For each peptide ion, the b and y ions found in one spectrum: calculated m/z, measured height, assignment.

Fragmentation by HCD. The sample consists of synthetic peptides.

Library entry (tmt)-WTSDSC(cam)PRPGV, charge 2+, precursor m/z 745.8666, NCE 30
{272.160, 29} = y(3)
{416.250, 29} = b(1)
{610.290, 57} = b(8)++
{719.356, 100} = b(4)
{772.377, 100} = y(7)
{966.419, 14} = b(6)
{1075.484, 29} = y(10)

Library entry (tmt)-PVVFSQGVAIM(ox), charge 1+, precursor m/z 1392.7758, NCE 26
{350.174, 5} = y(3)
{426.291, 17} = b(2)
{525.360, 36} = b(3)
{672.428, 51} = b(4)
{759.460, 22} = b(5)
{887.519, 46} = b(6)
{944.540, 32} = b(7)
{1043.609, 100} = b(8)
{1114.646, 68} = b(9)
{1227.730, 92} = b(10)

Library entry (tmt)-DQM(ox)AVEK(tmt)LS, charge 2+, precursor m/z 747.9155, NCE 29
{345.197, 100} = b(1)
{473.256, 38} = b(2)
{576.392, 38} = y(3)
{638.852, 50} = b(7)++
{695.394, 88} = b(8)++
{705.434, 38} = y(4)
{804.503, 12} = y(5)
{875.540, 25} = y(6)
{1276.697, 25} = b(7)

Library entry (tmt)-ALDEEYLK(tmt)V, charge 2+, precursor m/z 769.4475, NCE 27
{301.207, 28} = b(1)
{414.291, 22} = b(2)
{475.344, 20} = y(2)
{529.318, 78} = b(3)
{588.428, 14} = y(3)
{658.361, 13} = b(4)
{710.908, 100} = b(8)++
{751.492, 15} = y(4)
{787.404, 18} = b(5)
{880.534, 12} = y(5)
{950.467, 10} = b(6)
{1009.577, 55} = y(6)
{1063.551, 8} = b(7)
{1124.604, 20} = y(7)
{1237.688, 13} = y(8)

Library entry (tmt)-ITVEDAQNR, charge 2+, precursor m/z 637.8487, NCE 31
{175.119, 18} = y(1)
{289.162, 2} = y(2)
{343.254, 31} = b(1)
{417.220, 2} = y(3)
{444.302, 15} = b(2)
{488.258, 100} = y(4)
{543.370, 13} = b(3)
{603.284, 15} = y(5)
{672.413, 19} = b(4)
{732.327, 9} = y(6)
{787.440, 100} = b(5)
{831.396, 12} = y(7)
{858.477, 21} = b(6)
{932.443, 61} = y(8)
{986.536, 14} = b(7)
{1100.578, 14} = b(8)

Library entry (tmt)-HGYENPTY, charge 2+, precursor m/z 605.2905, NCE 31
{182.081, 6} = y(1)
{283.129, 11} = y(2)
{358.682, 10} = b(4)++
{367.229, 14} = b(1)
{380.182, 30} = y(3)
{415.703, 38} = b(5)++
{424.251, 11} = b(2)
{464.230, 7} = b(6)++
{494.225, 2} = y(4)
{587.314, 19} = b(3)
{716.357, 29} = b(4)
{830.399, 100} = b(5)

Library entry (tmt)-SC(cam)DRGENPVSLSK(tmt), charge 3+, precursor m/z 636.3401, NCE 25
{317.202, 4} = b(1)
{374.684, 22} = b(4)++
{376.276, 26} = y(1)
{403.195, 3} = b(5)++
{430.276, 22} = y(6)++
{463.308, 49} = y(2)
{467.716, 55} = b(6)++
{477.233, 3} = b(2)
{524.738, 66} = b(7)++
{573.264, 19} = b(8)++
{576.392, 28} = y(3)
{592.260, 39} = b(3)
{622.798, 95} = b(9)++
{658.380, 57} = y(10)++
{663.424, 100} = y(4)
{666.314, 34} = b(10)++
{722.856, 24} = b(11)++
{762.492, 10} = y(5)
{795.909, 6} = y(12)++
{859.545, 30} = y(6)
{973.588, 20} = y(7)
{1048.468, 6} = b(7)
{1159.652, 6} = y(9)
{1244.589, 3} = b(9)

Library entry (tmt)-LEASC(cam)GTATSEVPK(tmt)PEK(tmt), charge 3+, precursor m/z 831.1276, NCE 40
{301.689, 1} = y(3)++
{343.254, 27} = b(1)
{376.276, 50} = y(1)
{472.297, 42} = b(2)
{480.318, 4} = y(4)++
{505.318, 5} = y(2)
{528.845, 47} = y(5)++
{543.334, 25} = b(3)
{578.379, 11} = y(6)++
{602.371, 100} = y(3)
{630.366, 24} = b(4)
{686.416, 4} = y(8)++
{736.940, 2} = y(9)++
{790.397, 18} = b(5)
{847.418, 20} = b(6)
{851.493, 2} = y(12)++
{945.506, 6} = b(14)++
{948.466, 23} = b(7)
{959.629, 9} = y(4)
{1019.503, 18} = b(8)
{1056.682, 43} = y(5)
{1120.551, 9} = b(9)
{1155.750, 4} = y(6)
{1207.583, 9} = b(10)
{1336.625, 20} = b(11)
{1371.825, 2} = y(8)
{1435.694, 10} = b(12)

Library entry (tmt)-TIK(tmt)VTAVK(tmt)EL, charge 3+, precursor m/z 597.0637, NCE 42
{132.102, 7} = y(1)
{331.218, 86} = b(1)
{401.284, 88} = b(3)++
{444.302, 48} = b(2)
{450.818, 49} = b(4)++
{501.342, 90} = b(5)++
{536.860, 100} = b(6)++
{586.394, 62} = b(7)++
{618.402, 66} = y(3)
{673.445, 38} = y(8)++
{717.471, 39} = y(4)
{729.987, 30} = y(9)++
{788.508, 38} = y(5)
{801.560, 19} = b(3)
{829.545, 4} = b(9)++
{889.556, 59} = y(6)
{900.628, 11} = b(4)
{988.624, 32} = y(7)
{1001.676, 11} = b(5)
{1072.713, 20} = b(6)
{1171.781, 17} = b(7)

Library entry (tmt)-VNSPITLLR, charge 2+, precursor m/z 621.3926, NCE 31
{175.119, 100} = y(1)
{288.203, 6} = y(2)
{329.239, 46} = b(1)
{356.739, 1} = y(6)++
{401.287, 4} = y(3)
{443.282, 22} = b(2)
{502.335, 12} = y(4)
{530.314, 28} = b(3)
{615.419, 5} = y(5)
{627.366, 2} = b(4)
{712.472, 30} = y(6)
{740.450, 30} = b(5)
{799.504, 26} = y(7)
{841.498, 44} = b(6)
{913.547, 77} = y(8)
{954.582, 53} = b(7)
{1067.666, 41} = b(8)

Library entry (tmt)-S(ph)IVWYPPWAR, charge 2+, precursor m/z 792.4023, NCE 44
{175.119, 68} = y(1)
{246.156, 13} = y(2)
{397.169, 34} = b(1)
{529.288, 15} = y(4)
{609.321, 100} = b(3)
{626.341, 81} = y(5)
{789.404, 25} = y(6)
{795.400, 10} = b(4)
{958.464, 6} = b(5)
{975.484, 26} = y(7)
{1074.552, 18} = y(8)
{1187.636, 9} = y(9)

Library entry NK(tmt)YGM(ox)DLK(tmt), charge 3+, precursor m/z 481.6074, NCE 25
{236.658, 4} = b(2)++
{245.184, 2} = y(2)++
{318.189, 12} = b(3)++
{346.700, 12} = b(4)++
{376.215, 18} = y(4)++
{376.276, 100} = y(1)
{404.725, 12} = y(5)++
{420.218, 17} = b(5)++
{472.308, 95} = b(2)
{477.731, 20} = b(6)++
{486.257, 24} = y(6)++
{489.360, 43} = y(2)
{534.273, 5} = b(7)++
{604.387, 89} = y(3)
{635.371, 35} = b(3)
{664.886, 3} = y(7)++
{692.393, 25} = b(4)
{751.422, 16} = y(4)
{808.444, 25} = y(5)
{839.428, 1} = b(5)
{954.455, 2} = b(6)
{971.507, 2} = y(6)